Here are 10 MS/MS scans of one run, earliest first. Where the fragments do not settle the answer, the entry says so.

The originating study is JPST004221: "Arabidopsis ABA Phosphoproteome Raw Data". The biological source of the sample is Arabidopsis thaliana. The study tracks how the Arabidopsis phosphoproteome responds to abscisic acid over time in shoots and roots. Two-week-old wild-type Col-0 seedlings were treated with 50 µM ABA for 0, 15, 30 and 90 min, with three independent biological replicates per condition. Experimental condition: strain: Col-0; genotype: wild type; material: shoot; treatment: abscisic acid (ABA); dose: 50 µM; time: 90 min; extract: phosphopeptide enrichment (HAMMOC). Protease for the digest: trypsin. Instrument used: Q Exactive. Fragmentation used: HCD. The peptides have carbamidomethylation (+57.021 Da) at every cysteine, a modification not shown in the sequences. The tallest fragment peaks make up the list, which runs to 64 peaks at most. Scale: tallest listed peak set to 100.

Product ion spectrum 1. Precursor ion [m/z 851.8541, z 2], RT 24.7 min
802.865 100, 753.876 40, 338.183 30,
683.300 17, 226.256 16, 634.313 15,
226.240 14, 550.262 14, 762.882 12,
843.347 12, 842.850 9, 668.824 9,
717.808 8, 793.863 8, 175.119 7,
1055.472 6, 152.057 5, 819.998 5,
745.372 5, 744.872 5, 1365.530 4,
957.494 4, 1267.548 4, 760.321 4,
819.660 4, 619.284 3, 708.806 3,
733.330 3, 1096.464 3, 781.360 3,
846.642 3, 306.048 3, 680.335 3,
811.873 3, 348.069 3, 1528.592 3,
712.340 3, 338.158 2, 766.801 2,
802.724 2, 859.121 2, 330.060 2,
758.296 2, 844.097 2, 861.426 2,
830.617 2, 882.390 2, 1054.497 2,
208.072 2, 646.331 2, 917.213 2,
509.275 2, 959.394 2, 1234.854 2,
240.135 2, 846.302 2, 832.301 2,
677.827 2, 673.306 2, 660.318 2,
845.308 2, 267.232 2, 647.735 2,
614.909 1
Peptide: LGS[+79.9663]PATHKNS[+79.9663]PDYR (confidence 0.99)
Explained peaks:
| m/z | ion |
|---|---|
| 175.12 | y1 |
| 240.14 | b3-H3PO4 |
| 338.18 | y2 |
| 509.28 | b6-H3PO4 |
| 550.26 | y4 |
| 619.28 | y5-H3PO4 |
| 634.31 | y11-H3PO4^2 |
| 646.33 | b7-H3PO4 |
| 683.30 | y11^2 |
| 717.81 | y12-H3PO4^2 |
| 733.33 | y6-H3PO4 |
| 758.30 | y12-NH3^2 |
| 766.80 | y12^2 |
| 802.87 | precursor-H3PO4^2 |
| 842.85 | precursor-H2O^2 |
| 843.35 | precursor-NH3^2 |
| 861.43 | y7-H3PO4 |
| 959.39 | y7 |
| 1055.47 | b10-H3PO4 |
| 1096.46 | y8 |
| 1267.55 | b12-H3PO4 |
| 1365.53 | b12 |
| 1528.59 | b13 |

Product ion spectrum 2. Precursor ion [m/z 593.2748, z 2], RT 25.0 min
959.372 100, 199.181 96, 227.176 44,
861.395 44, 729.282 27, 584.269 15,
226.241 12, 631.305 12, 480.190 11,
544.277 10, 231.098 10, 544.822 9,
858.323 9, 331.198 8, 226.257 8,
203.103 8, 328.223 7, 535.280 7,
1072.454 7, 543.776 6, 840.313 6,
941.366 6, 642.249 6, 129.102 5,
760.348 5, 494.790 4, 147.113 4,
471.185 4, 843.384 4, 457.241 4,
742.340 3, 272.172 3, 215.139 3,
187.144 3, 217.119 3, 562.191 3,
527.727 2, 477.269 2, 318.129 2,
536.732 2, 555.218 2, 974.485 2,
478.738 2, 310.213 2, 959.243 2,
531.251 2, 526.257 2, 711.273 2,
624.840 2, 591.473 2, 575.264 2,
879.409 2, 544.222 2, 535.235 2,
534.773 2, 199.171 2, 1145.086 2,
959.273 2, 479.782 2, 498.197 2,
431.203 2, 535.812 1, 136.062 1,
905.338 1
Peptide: LITESSGS[+79.9663]PSK (confidence 0.98)
Explained peaks:
| m/z | ion |
|---|---|
| 129.10 | y1-H2O |
| 147.11 | y1 |
| 187.14 | internal IT-CO |
| 199.18 | a2 |
| 203.10 | internal TE-CO |
| 215.14 | internal IT |
| 217.12 | y2-NH3 |
| 227.18 | b2 |
| 231.10 | internal TE |
| 310.21 | b3-H2O |
| 318.13 | internal TES |
| 328.22 | b3 |
| 331.20 | y3 |
| 431.20 | y9-H3PO4^2 |
| 457.24 | y5-H3PO4 |
| 471.19 | y9-H2O^2 |
| 480.19 | y9^2 |
| 498.20 | y4 |
| 527.73 | y10-H2O^2 |
| 536.73 | y10^2 |
| 555.22 | y5 |
| 584.27 | precursor-H2O^2 |
| 631.31 | y7-H3PO4 |
| 642.25 | y6 |
| 711.27 | y7-H2O |
| 729.28 | y7 |
| 760.35 | y8-H3PO4 |
| 840.31 | y8-H2O |
| 858.32 | y8 |
| 861.40 | y9-H3PO4 |
| 941.37 | y9-H2O |
| 959.37 | y9 |
| 974.49 | y10-H3PO4 |
| 1072.45 | y10 |

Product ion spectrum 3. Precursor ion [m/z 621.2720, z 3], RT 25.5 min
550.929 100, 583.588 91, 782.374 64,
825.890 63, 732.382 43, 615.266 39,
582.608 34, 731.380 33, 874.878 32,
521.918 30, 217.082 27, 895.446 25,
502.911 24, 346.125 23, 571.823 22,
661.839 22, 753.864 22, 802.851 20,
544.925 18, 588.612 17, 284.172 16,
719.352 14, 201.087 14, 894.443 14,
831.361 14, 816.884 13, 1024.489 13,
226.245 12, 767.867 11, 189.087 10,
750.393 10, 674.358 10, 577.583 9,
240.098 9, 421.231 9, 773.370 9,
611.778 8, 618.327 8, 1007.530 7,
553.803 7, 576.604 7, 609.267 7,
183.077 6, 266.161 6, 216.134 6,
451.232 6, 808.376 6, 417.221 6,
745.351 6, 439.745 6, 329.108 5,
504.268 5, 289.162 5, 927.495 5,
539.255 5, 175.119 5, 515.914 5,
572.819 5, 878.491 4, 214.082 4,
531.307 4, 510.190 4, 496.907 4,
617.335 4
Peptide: [+42.0106]-ASGS[+79.9663]DSEVEKESIHHK (confidence 0.95)
Explained peaks:
| m/z | ion |
|---|---|
| 183.08 | b2-H2O |
| 201.09 | b2 |
| 240.10 | b3-H2O |
| 266.16 | y2-H2O |
| 284.17 | y2 |
| 421.23 | y3 |
| 439.75 | y7^2 |
| 504.27 | y8^2 |
| 553.80 | y9^2 |
| 583.59 | y15^3 |
| 588.61 | precursor-H3PO4^3 |
| 615.27 | precursor-H2O^3 |
| 618.33 | y10^2 |
| 661.84 | y11^2 |
| 719.35 | y12^2 |
| 732.38 | y6-H2O |
| 750.39 | y6 |
| 753.86 | y13-H3PO4^2 |
| 782.37 | y14-H3PO4^2 |
| 802.85 | y13^2 |
| 825.89 | y15-H3PO4^2 |
| 831.36 | y14^2 |
| 874.88 | y15^2 |
| 878.49 | y7 |
| 1007.53 | y8 |
Likely also present: TDEYGGSLQNR, charge 2, m/z 620.28; its peaks: y1 175.12, b2 217.08, y2 289.16, b3 346.13, y3 417.22, y5 617.34, y6 674.36, y7 731.38, y8 894.44

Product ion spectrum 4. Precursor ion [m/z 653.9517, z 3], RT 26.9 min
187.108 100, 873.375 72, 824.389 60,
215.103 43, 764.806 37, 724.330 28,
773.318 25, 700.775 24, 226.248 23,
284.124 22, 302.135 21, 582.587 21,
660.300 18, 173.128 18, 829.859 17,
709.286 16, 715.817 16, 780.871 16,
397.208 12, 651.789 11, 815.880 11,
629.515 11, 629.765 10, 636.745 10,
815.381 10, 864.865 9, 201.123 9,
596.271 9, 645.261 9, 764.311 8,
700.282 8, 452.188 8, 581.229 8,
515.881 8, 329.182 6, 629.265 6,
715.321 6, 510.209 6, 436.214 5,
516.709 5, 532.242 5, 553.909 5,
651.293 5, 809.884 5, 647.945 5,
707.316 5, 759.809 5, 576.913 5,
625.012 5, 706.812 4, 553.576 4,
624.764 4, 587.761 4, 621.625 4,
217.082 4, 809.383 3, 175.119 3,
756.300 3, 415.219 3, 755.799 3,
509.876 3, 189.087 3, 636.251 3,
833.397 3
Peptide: DVSLQQQEEGRSS[+79.9663]SSSR (confidence 0.50) / DVSLQQQEEGRS[+79.9663]SSSSR (confidence 0.40) / something else (confidence 0.10)
Explained peaks, assuming the first:
| m/z | ion |
|---|---|
| 173.13 | internal SL-CO |
| 175.12 | y1 |
| 187.11 | a2 |
| 201.12 | internal SL |
| 215.10 | b2 |
| 284.12 | b3-H2O |
| 302.14 | b3 |
| 329.18 | internal SLQ |
| 397.21 | b4-H2O |
| 415.22 | b4 |
| 436.21 | y4 |
| 452.19 | y8^2 |
| 516.71 | y9^2 |
| 532.24 | y10-H3PO4^2 |
| 553.58 | y14^3 |
| 553.91 | y14^3 iso1 |
| 581.23 | y10^2 |
| 582.59 | y15^3 |
| 596.27 | y11-H3PO4^2 |
| 636.25 | y11-H2O^2 |
| 636.75 | y11-NH3^2 |
| 645.26 | y11^2 |
| 647.95 | precursor-H2O^3 |
| 660.30 | y12-H3PO4^2 |
| 700.28 | y12-H2O^2 |
| 700.78 | y12-NH3^2 |
| 709.29 | y12^2 |
| 724.33 | y13-H3PO4^2 |
| 764.31 | y13-H2O^2 |
| 764.81 | y13-NH3^2 |
| 773.32 | y13^2 |
| 780.87 | y14-H3PO4^2 |
| 824.39 | y15-H3PO4^2 |
| 829.86 | y14^2 |
| 864.87 | y15-NH3^2 |
| 873.38 | y15^2 |

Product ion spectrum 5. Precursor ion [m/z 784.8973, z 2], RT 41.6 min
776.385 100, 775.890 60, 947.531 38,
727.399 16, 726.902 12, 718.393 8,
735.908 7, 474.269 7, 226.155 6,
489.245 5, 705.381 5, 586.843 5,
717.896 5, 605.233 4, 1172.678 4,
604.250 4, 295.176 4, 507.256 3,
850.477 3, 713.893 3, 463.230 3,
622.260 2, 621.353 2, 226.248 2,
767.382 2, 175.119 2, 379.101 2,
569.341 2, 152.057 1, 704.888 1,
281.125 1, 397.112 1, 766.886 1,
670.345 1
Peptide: QTS[+79.9663]PKPPPSPSPLR (confidence 0.99)
Explained peaks:
| m/z | ion |
|---|---|
| 175.12 | y1 |
| 226.16 | internal PK |
| 379.10 | b3-H2O |
| 397.11 | b3 |
| 474.27 | y9^2 |
| 569.34 | y5 |
| 586.84 | y11^2 |
| 604.25 | b5-H2O |
| 605.23 | b5-NH3 |
| 621.35 | y12-H3PO4^2 |
| 622.26 | b5 |
| 670.35 | y12^2 |
| 718.39 | b7-H3PO4 |
| 735.91 | precursor-H3PO4^2 |
| 775.89 | precursor-H2O^2 |
| 776.39 | precursor-NH3^2 |
| 850.48 | y8 |
| 947.53 | y9 |
| 1172.68 | y11 |

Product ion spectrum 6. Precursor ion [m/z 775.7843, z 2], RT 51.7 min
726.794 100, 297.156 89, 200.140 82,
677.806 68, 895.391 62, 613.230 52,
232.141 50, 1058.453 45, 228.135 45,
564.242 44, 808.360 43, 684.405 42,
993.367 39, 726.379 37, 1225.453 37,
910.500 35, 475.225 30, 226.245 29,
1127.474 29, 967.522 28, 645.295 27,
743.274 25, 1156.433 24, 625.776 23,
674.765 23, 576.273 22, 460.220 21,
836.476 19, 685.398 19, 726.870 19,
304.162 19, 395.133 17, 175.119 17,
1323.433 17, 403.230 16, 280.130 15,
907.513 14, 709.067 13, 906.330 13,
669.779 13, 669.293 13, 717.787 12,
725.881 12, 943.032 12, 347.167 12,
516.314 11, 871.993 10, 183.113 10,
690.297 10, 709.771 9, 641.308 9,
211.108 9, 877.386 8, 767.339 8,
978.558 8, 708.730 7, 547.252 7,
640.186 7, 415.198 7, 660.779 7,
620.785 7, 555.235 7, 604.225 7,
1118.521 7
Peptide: NLS[+79.9663]YSYS[+79.9663]TGADGR (confidence 0.98)
Explained peaks:
| m/z | ion |
|---|---|
| 175.12 | y1 |
| 200.14 | a2 |
| 211.11 | b2-NH3 |
| 228.14 | b2 |
| 232.14 | y2 |
| 280.13 | y6-NH3^2 |
| 297.16 | b3-H3PO4 |
| 347.17 | y3 |
| 395.13 | b3 |
| 460.22 | b4-H3PO4 |
| 475.23 | y5 |
| 547.25 | b5-H3PO4 |
| 576.27 | y6 |
| 613.23 | y11-H3PO4^2 |
| 645.30 | y7-H3PO4 |
| 669.78 | y12-H3PO4^2 |
| 726.79 | precursor-H3PO4^2 |
| 743.27 | y7 |
| 808.36 | y8-H3PO4 |
| 895.39 | y9-H3PO4 |
| 906.33 | y8 |
| 993.37 | y9 |
| 1058.45 | y10-H3PO4 |
| 1156.43 | y10 |
| 1225.45 | y11-H3PO4 |
| 1323.43 | y11 |

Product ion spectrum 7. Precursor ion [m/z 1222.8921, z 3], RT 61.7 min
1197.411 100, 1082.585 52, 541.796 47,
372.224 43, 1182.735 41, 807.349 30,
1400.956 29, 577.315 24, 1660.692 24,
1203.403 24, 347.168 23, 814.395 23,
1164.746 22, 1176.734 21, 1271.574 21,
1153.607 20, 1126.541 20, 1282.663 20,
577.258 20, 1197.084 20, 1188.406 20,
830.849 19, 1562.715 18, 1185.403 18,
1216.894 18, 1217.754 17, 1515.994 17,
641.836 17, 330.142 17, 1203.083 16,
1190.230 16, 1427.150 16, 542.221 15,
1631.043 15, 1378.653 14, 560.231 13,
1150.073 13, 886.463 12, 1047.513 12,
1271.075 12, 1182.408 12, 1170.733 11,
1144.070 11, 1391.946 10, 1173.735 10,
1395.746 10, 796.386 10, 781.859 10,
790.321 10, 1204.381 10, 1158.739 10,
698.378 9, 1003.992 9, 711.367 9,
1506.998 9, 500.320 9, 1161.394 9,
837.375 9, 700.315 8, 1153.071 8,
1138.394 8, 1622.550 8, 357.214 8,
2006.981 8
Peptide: EKVEAEQPSQPAQSQQQLPEGYS[+79.9663]PIHSSEYSK (confidence 0.60) / something else (confidence 0.40)
Explained peaks:
| m/z | ion |
|---|---|
| 357.21 | b3 |
| 700.32 | y6 |
| 781.86 | y14-H3PO4^2 |
| 796.39 | b7-H2O |
| 814.40 | b7 |
| 830.85 | y14^2 |
| 837.38 | y7 |
| 1003.99 | b18^2 |
| 1047.51 | y9 |
| 1126.54 | b10 |
| 1190.23 | precursor-H3PO4^3 |
| 1216.89 | precursor-H2O^3 |
| 1271.08 | y22^2 |
| 1271.57 | y22^2 iso1 |
| 1427.15 | y25^2 |
| 1562.72 | y14-H3PO4 |
| 1660.69 | y14 |
| 2006.98 | b18 |

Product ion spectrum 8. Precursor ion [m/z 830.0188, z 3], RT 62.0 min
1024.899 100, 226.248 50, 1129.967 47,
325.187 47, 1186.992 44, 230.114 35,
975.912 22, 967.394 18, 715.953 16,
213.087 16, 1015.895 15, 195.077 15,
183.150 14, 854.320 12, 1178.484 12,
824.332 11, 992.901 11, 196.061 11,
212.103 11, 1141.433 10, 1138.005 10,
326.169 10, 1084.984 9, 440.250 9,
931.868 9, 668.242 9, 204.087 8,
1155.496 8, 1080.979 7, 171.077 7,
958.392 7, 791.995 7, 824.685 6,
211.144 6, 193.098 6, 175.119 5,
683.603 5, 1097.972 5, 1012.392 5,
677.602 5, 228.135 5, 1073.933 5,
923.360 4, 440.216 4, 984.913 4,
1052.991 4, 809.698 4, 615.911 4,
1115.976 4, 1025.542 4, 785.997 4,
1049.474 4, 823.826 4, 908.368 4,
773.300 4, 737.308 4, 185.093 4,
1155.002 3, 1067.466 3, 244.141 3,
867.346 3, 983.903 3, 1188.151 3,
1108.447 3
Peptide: SRS[+79.9663]QEWSAEKEM[+15.9949]TSEADPLNP (confidence 0.90) / S[+79.9663]RSQEWSAEKEM[+15.9949]TSEADPLNP (confidence 0.05)
Explained peaks, assuming the first:
| m/z | ion |
|---|---|
| 183.15 | internal PL-CO |
| 211.14 | internal PL |
| 212.10 | y2-H2O |
| 213.09 | y2-NH3 |
| 228.14 | internal LN |
| 230.11 | y2 |
| 244.14 | b2 |
| 325.19 | y3-H2O |
| 326.17 | y3-NH3 |
| 440.22 | internal DPLN |
| 440.25 | y4 |
| 668.24 | b5 |
| 773.30 | b12^2 |
| 823.83 | b13^2 |
| 854.32 | b6 |
| 867.35 | b14^2 |
| 923.36 | b15-NH3^2 |
| 931.87 | b15^2 |
| 967.39 | b16^2 |
| 975.91 | b17-H3PO4^2 |
| 1012.39 | b8 |
| 1015.90 | b17-H2O^2 |
| 1024.90 | b17^2 |
| 1080.98 | b19-H3PO4^2 |
| 1129.97 | b19^2 |
| 1138.01 | b20-H3PO4^2 |
| 1141.43 | b9 |
| 1178.48 | b20-NH3^2 |
| 1186.99 | b20^2 |

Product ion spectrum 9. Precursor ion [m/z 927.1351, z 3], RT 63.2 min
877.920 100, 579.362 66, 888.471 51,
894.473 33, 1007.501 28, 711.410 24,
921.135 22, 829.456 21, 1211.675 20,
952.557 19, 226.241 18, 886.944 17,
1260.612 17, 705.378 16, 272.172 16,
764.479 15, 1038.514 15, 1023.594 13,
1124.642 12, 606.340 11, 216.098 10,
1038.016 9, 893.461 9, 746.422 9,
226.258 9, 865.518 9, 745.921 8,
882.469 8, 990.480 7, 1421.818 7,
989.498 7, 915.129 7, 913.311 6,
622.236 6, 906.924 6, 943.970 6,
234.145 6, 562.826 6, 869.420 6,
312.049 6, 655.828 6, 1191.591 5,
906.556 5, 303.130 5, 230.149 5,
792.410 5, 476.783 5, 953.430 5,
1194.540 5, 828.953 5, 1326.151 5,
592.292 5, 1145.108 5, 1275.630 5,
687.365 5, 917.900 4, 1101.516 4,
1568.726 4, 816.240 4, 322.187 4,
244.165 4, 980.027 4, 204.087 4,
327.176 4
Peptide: KTSSSTISTNPSS[+79.9663]PISTASTGKPPLPR (confidence 0.99)
Explained peaks:
| m/z | ion |
|---|---|
| 216.10 | internal TN |
| 230.15 | b2 |
| 272.17 | y2 |
| 303.13 | internal STN |
| 476.78 | y9^2 |
| 562.83 | y11^2 |
| 579.36 | y5 |
| 592.29 | b6 |
| 606.34 | y12^2 |
| 687.37 | b7-H2O |
| 705.38 | b7 |
| 711.41 | y14^2 |
| 745.92 | y15-H3PO4^2 |
| 746.42 | y15-H3PO4^2 iso1 |
| 764.48 | y7 |
| 792.41 | b8 |
| 865.52 | y8 |
| 886.94 | y17^2 |
| 893.46 | b9 |
| 894.47 | precursor-H3PO4^3 |
| 921.14 | precursor-H2O^3 |
| 943.97 | y18^2 |
| 952.56 | y9 |
| 989.50 | b10-H2O |
| 990.48 | b10-NH3 |
| 1007.50 | b10 |
| 1023.59 | y10 |
| 1038.02 | y20^2 |
| 1038.51 | y20^2 iso1 |
| 1124.64 | y11 |
| 1191.59 | b12 |
| 1211.68 | y12 |
| 1260.61 | b13-H3PO4 |
| 1275.63 | y25^2 |
| 1326.15 | y26^2 |
| 1421.82 | y14 |
| 1568.73 | b15 |

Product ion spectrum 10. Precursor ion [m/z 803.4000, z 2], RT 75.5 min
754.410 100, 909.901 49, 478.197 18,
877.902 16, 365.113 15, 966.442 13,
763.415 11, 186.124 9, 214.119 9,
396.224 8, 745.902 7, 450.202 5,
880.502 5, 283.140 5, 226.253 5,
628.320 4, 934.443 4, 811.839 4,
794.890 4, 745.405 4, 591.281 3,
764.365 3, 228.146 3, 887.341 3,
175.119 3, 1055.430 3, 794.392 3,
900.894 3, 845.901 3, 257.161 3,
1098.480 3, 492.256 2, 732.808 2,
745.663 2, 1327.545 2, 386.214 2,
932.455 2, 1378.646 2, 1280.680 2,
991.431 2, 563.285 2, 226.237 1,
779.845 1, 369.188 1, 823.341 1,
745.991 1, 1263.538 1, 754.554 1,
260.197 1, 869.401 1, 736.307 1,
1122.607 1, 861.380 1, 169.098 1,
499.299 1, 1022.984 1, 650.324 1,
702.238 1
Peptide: RAPSFS[+79.9663]GPLNLPNR (confidence 0.70) / RAPS[+79.9663]FSGPLNLPNR (confidence 0.20)
Explained peaks, assuming the first:
| m/z | ion |
|---|---|
| 175.12 | y1 |
| 228.15 | b2 |
| 369.19 | y3-NH3 |
| 386.21 | y3 |
| 499.30 | y4 |
| 628.32 | b6-H3PO4 |
| 754.41 | precursor-H3PO4^2 |
| 794.39 | precursor-H2O^2 |
| 794.89 | precursor-NH3^2 |
| 880.50 | y8 |
| 1122.61 | b11-H3PO4 |
| 1280.68 | y12-H3PO4 |
| 1378.65 | y12 |